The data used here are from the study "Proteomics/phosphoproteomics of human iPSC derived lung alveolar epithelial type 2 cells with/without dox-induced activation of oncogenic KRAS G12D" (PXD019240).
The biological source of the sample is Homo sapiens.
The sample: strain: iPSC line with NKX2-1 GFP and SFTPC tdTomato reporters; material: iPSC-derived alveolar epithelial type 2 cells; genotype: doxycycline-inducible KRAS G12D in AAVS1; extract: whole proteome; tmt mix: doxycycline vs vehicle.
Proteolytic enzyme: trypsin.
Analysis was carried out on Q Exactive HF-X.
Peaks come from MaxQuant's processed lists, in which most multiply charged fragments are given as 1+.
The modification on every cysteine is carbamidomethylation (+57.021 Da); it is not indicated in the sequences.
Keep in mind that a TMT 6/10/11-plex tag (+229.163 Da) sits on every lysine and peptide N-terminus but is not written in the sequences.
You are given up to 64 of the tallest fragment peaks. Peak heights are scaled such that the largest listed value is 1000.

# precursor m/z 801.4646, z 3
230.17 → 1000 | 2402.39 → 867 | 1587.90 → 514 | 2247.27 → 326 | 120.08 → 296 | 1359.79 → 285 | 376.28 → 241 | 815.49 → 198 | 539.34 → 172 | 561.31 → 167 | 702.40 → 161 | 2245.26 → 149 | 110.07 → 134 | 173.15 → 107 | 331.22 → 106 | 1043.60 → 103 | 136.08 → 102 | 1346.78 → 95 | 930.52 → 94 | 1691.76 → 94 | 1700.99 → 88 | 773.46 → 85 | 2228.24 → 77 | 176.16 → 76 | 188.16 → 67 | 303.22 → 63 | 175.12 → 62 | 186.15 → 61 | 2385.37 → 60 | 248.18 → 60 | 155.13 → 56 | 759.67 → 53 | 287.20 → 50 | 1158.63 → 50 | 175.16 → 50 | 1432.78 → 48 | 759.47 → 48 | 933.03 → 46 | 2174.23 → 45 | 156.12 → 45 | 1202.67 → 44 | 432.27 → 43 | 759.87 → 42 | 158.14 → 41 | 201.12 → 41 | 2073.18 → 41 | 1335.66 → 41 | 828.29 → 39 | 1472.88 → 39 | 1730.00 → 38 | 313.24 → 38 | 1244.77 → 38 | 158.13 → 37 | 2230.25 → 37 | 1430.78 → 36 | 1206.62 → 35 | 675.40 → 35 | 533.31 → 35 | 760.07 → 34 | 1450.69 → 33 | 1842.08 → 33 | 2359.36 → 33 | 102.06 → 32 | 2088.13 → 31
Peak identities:
102.06  imm(E)
136.08  imm(Y)
230.17  tag ion
303.22  a1
331.22  b1
376.28  y1
432.27  b2
533.31  a3
539.34  y2
561.31  b3
702.40  y3
773.46  b5
815.49  y4
930.52  y5
1043.60  y6
1158.63  y7
1244.77  b7
1359.79  b8
1472.88  b9
1587.90  b10
1700.99  b11
1842.08  y11
2402.39  parent
Peptide matches:
1. TTELVNKDLDIYYK	99%
Theoretical neutral mass: 2401.3713 Da | Precursor mass error: +0.3 ppm | Bond coverage: 11 of 13 | Organism: Homo sapiens | Neutral mass: 2401.372 Da